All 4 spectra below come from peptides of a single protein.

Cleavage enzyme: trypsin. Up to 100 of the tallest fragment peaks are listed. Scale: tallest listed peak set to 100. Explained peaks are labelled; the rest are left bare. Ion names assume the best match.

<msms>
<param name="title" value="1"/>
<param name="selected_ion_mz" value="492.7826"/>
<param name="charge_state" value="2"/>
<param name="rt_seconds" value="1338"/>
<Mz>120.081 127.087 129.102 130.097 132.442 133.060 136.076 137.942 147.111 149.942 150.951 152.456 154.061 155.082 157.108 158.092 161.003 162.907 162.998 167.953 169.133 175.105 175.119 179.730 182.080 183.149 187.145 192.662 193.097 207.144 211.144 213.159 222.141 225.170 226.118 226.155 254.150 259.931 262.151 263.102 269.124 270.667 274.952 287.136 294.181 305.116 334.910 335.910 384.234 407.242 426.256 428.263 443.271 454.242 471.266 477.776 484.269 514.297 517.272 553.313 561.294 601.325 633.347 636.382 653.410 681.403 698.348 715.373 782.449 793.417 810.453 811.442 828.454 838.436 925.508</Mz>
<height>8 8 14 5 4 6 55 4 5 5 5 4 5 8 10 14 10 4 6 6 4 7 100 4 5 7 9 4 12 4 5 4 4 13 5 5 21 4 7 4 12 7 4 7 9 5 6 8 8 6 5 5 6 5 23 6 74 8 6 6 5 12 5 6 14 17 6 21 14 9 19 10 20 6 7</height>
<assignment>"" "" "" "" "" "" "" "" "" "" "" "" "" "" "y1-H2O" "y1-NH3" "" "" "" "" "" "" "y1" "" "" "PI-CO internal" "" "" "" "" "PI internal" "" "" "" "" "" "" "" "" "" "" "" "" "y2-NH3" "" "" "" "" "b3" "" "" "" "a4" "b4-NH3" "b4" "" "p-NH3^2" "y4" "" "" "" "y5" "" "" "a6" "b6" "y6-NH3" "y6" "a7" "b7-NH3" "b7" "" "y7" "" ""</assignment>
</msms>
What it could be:
1) RLNSPIER (prob. 99%)

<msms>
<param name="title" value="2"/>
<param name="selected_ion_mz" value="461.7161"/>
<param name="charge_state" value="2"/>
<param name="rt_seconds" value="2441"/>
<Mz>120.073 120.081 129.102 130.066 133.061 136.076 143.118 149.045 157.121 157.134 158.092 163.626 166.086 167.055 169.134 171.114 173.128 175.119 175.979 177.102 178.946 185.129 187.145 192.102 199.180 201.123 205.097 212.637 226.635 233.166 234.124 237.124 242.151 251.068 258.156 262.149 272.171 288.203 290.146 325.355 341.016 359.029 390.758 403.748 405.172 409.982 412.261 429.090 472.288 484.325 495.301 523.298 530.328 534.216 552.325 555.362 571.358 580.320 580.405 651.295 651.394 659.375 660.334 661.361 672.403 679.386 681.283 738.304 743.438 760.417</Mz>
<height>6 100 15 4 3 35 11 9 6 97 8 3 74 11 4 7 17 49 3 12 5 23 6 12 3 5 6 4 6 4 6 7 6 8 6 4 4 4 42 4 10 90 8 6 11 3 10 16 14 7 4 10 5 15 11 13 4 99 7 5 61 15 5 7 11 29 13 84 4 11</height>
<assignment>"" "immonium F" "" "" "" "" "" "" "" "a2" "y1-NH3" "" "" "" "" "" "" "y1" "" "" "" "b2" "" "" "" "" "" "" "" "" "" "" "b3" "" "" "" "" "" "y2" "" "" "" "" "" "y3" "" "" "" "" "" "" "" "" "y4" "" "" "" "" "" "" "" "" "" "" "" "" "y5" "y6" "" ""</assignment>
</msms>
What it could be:
1) ALGFEDDR (prob. 99%)

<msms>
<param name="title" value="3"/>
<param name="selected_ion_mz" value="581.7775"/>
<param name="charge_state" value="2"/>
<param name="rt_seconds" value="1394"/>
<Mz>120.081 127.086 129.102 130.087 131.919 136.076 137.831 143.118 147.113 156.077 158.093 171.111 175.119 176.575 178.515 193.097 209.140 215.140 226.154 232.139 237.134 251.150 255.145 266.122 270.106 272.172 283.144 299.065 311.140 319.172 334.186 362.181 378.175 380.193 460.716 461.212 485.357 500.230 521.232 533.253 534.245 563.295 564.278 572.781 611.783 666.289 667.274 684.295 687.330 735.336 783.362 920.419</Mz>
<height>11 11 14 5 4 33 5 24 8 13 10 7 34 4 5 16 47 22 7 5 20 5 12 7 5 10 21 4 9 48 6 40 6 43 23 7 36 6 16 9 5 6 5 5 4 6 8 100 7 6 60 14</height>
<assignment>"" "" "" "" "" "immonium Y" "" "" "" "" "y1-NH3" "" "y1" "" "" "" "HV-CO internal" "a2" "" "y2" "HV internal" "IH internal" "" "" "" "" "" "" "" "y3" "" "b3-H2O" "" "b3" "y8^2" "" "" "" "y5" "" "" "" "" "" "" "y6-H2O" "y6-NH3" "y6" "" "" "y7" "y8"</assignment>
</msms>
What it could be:
1) EIHVYSDSGR (prob. 99%)

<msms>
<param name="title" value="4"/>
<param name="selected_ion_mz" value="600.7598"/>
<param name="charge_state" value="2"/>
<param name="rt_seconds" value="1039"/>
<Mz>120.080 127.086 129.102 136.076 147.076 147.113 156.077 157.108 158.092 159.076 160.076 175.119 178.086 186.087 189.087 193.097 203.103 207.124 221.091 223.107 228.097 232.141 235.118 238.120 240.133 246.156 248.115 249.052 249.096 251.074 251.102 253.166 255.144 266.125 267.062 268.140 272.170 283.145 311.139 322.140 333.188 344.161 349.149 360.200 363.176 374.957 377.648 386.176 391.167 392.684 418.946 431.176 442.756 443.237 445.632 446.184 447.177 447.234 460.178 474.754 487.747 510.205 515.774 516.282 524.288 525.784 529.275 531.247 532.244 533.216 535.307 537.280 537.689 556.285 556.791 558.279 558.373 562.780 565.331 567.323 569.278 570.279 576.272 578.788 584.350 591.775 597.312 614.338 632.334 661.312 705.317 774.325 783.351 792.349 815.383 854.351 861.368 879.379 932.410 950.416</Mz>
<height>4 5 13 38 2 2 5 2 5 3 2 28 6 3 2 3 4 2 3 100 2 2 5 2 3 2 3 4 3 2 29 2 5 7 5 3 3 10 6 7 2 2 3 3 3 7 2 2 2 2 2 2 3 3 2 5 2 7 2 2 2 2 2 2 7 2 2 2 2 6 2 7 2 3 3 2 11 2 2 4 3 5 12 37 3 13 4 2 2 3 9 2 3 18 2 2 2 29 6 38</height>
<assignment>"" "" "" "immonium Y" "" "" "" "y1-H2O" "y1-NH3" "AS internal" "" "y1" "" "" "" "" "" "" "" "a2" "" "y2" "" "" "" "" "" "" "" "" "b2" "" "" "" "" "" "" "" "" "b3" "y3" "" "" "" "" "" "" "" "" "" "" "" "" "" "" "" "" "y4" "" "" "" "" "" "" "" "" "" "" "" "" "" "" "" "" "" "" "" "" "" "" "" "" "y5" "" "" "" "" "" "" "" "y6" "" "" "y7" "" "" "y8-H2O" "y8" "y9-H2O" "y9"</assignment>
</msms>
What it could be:
1) SYASSEENTGR (prob. 99%)

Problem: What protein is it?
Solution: DNA-directed RNA polymerase subunit beta (PTSG_02289, F2U1S2, Salpingoeca rosetta).

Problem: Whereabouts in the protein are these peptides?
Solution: ALGFEDDR (268-275), RLNSPIER (478-485), EIHVYSDSGR (607-616), SYASSEENTGR (830-840).

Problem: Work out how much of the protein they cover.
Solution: 37 of 1193 amino acid residues (3%).